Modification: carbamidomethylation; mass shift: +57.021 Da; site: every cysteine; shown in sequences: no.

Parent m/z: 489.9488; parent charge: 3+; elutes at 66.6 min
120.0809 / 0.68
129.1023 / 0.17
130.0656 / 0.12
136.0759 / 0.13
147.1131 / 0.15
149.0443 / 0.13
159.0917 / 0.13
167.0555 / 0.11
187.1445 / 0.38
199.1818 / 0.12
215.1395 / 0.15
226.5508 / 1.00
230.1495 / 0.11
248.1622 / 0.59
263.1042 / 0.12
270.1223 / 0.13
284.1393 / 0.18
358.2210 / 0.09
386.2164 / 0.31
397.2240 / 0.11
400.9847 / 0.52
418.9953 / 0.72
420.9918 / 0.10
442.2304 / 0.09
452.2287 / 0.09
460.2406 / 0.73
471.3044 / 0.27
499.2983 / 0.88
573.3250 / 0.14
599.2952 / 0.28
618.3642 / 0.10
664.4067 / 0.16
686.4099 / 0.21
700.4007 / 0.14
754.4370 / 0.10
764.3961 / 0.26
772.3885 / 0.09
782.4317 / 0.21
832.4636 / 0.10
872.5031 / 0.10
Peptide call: RTGALPWLLPDTK (confidence 99%)
Mods: none; Share of listed intensity explained: 42%; Order taken from the database: R1-A4, P6-W7, P10-D11
Peak assignments:
- 129.10: y1-18
- 147.11: y1
- 159.09: imm. W
- 230.15: y2-18
- 248.16: y2
- 358.22: a4
- 386.22: b4
- 397.22: internal-LPW
- 442.23: y4-18
- 460.24: y4
- 471.30: a5
- 499.30: b5
- 573.33: y5
- 686.41: y6
- 754.44: a7
- 782.43: b7

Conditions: Sample species: Fomitopsis pinicola. Enzyme used for proteolysis: trypsin. Tandem mass spectra were obtained on Orbitrap Exploris 480.